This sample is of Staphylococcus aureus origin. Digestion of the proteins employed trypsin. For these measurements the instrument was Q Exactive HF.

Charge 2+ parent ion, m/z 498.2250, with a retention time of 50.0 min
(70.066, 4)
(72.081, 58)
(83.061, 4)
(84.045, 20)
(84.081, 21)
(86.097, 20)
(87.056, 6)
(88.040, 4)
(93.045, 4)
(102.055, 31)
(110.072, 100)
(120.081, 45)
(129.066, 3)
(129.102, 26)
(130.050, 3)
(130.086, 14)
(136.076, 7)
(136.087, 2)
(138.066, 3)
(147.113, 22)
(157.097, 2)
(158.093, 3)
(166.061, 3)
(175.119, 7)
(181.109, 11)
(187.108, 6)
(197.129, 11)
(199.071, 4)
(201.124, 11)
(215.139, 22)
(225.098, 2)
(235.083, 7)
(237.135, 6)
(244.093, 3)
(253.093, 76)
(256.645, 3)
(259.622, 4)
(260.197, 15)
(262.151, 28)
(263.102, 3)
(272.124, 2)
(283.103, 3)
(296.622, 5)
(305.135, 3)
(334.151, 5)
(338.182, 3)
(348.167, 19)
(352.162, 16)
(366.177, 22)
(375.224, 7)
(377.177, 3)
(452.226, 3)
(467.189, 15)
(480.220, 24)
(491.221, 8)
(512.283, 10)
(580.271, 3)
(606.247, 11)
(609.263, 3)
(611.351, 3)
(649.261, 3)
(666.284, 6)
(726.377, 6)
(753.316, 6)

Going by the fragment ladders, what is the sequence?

Since the precursor at m/z 498.2250 has charge 2+, its neutral mass is 994.435 Da.

From a start of water plus a proton (19.018), the y ions read from the C-terminal end:
y1 175.119: +156.101 = R
y2 262.151: +87.032 = S
y3 377.177: +115.026 = D
y4 491.221: +114.044 = N
y5 606.247: +115.026 = D
y6 753.316: +147.069 = F
MH+ - last y ion: 242.13 = perhaps E + L/I, or K + N (order unknown)

Putting the steps together: <gap 242.13>FDNDSR. This is not a full sequence.

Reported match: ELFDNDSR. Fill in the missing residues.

242.13: EL, 242.127 by calculation
Peptide mass: 994.436 Da (calculated).

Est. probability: 0.99
Assigned peaks:
m/z 84.045: Imm-E-18
m/z 86.097: Imm-L/I
m/z 87.056: Imm-N
m/z 88.040: Imm-D
m/z 102.055: a1
m/z 120.081: Imm-F
m/z 158.093: y1-17
m/z 175.119: y1
m/z 215.139: a2
m/z 262.151: y2
m/z 377.177: y3
m/z 491.221: y4
m/z 606.247: y5
m/z 753.316: y6
Probable second peptide in the scan: HDINEGVDVHDLK, charge 3, m/z 497.58; its peaks: y1 147.113, b2 253.093, y2 260.197, b3 366.177, y3 375.224, b4 480.220, y4 512.283, b5 609.263, y5 611.351, b6 666.284, y6 726.377